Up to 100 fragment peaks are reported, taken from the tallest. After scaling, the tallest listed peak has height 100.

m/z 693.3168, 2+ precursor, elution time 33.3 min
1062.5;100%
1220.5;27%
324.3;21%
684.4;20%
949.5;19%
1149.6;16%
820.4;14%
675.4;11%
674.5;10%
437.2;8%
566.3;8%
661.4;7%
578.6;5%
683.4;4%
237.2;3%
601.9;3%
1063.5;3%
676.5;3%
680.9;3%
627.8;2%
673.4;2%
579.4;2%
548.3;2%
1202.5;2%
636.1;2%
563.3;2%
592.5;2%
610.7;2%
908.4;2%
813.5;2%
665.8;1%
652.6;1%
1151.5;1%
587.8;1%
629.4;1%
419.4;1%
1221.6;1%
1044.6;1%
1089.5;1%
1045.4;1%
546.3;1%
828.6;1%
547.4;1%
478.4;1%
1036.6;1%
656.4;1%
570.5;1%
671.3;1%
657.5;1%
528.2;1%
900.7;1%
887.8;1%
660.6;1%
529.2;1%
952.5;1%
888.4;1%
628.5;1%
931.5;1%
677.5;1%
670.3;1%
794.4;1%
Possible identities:
1. YADKNVEEISAM[Oxidation] 99%
Modified residues: oxidation on M12 | Termini: one end was not made by the enzyme
Fragment matches: 237.2 is y2, 324.3 is y3, 437.2 is y4, 566.3 is y5, 601.9 is b11-H2O(2+), 673.4 is b6-H2O, 674.5 is b6-NH3, 684.4 is prec-H2O(2+), 820.4 is b7, 949.5 is b8, 1062.5 is b9, 1063.5 is b9 isotope, 1149.6 is b10, 1220.5 is b11, 1221.6 is b11 isotope

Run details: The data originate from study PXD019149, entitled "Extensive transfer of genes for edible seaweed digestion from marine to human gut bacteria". This sample is of Bacteroides thetaiotaomicron origin. The sample: strain: 3731. Cleavage enzyme: trypsin. Instrument: LTQ Orbitrap Classic, CID. Fragment masses are of low resolution, good to about 0.5 m/z.